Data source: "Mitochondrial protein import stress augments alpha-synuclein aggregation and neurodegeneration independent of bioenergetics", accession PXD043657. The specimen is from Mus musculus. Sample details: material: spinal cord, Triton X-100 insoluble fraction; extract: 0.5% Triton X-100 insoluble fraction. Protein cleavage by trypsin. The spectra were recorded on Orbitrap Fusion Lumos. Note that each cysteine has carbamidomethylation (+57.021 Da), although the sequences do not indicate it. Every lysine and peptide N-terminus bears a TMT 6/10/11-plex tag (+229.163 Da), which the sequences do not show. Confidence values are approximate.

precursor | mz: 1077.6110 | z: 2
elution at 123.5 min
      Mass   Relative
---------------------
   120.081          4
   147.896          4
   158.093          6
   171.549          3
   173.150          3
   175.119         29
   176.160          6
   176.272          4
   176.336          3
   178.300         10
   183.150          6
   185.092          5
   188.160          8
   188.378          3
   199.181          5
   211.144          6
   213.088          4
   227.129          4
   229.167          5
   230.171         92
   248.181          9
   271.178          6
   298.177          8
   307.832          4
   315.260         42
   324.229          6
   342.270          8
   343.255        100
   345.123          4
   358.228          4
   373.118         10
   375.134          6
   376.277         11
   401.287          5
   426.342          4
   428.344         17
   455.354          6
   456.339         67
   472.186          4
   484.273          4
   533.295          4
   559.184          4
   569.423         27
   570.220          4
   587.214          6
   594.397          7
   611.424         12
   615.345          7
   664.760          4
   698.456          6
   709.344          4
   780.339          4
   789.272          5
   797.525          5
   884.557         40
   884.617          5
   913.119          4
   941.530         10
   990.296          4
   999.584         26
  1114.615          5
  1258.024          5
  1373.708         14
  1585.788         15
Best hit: LILPDCVDDSVSPIILR (0.99)
PTMs: only the fixed ones | Formula: C93[13C]4H165N22[15N]O29S | Calculated mass: 2153.1969 Da | Precursor mass error: +4.9 ppm | Matched intensity: 78% | Bonds covered: 13 of 16 | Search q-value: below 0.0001 | Neutral mass: 2153.207 Da | Order not fixed by the main ion series: P4-D5, P13-I14
Labelled peaks: 343.255 (b1) | 230.171 (cleaved tag) | 456.339 (b2) | 315.260 (a1) | 884.557 (y8) | 175.119 (y1) | 569.423 (b3) | 999.584 (y9) | 428.344 (a2) | 1585.788 (y14) | 1373.708 (y12) | 611.424 (y5) | 373.118 (int(PDC)) | 941.530 (b6) | 298.177 (int(SPI)) | 594.397 (y5-NH3) | 698.456 (y6) | 211.144 (int(LP)) | 375.134 (int(DCV)) | 271.178 (y2-NH3) | 183.150 (int(LP-CO)) | 158.093 (y1-NH3) | 587.214 (int(PDCVD)) | 324.229 (int(ILP)) | 1114.615 (y10) | 797.525 (y7) | 185.092 (int(SP)) | 401.287 (y3) | 472.186 (int(PDCV)) | 213.088 (int(PD))